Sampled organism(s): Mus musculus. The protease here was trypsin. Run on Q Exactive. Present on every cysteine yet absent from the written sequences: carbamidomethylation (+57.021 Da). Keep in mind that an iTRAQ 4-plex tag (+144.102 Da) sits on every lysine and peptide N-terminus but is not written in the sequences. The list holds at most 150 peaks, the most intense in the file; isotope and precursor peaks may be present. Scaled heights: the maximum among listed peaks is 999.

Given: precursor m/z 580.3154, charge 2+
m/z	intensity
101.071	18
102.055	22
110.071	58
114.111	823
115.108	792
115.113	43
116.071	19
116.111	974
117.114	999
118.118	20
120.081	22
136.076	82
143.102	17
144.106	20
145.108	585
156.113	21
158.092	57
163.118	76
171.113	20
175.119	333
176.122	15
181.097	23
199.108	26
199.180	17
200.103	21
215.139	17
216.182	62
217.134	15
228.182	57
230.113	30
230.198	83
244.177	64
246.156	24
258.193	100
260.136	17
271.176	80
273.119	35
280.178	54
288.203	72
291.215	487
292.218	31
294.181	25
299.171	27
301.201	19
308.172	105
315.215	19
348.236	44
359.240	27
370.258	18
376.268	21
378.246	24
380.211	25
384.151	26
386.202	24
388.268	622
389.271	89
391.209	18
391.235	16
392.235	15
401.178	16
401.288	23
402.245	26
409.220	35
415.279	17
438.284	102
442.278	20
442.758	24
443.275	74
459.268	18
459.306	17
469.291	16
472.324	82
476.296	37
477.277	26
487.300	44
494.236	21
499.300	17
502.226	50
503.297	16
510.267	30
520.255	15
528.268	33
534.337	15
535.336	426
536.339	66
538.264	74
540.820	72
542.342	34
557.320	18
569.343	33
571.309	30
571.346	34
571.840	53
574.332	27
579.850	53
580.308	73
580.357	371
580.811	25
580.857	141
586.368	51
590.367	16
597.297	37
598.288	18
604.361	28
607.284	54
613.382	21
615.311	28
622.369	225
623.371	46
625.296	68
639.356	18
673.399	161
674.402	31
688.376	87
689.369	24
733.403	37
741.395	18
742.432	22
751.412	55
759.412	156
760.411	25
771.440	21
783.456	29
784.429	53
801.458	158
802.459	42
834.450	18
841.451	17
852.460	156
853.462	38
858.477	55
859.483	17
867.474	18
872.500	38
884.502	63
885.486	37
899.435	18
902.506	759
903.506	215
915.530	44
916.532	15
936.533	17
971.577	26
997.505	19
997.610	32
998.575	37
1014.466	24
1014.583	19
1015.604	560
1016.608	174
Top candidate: YTESPFK
How sure: 99%
PTMs: only the fixed ones
Molecular formula: C49[13C]6H82N10[15N]2O15
Monoisotopic mass: 1158.6165 Da
Matched intensity: 48%
Bonds covered: 6 of 6
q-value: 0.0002
Neutral mass: 1158.616 Da
Stretches of unproven order: none
What each peak is: 102.055 [imm(E)], 114.111 [reporter ion], 115.108 [reporter ion], 115.113 [reporter ion], 116.111 [reporter ion], 117.114 [reporter ion], 118.118 [reporter ion iso1], 120.081 [imm(F)], 136.076 [imm(Y)], 145.108 [cleaved tag], 280.178 [a(1)], 291.215 [y(1)], 292.218 [y(1) iso1], 308.172 [b(1)], 391.209 [b(2)-H2O], 409.220 [b(2)], 438.284 [y(2)], 510.267 [a(3)], 520.255 [b(3)-H2O], 535.336 [y(3)], 536.339 [y(3) iso1], 538.264 [b(3)], 571.309 [p-H2O 2+], 597.297 [a(4)], 604.361 [y(4)-H2O], 607.284 [b(4)-H2O], 622.369 [y(4)], 623.371 [y(4) iso1], 625.296 [b(4)], 733.403 [y(5)-H2O], 751.412 [y(5)], 834.450 [y(6)-H2O], 852.460 [y(6)], 853.462 [y(6) iso1]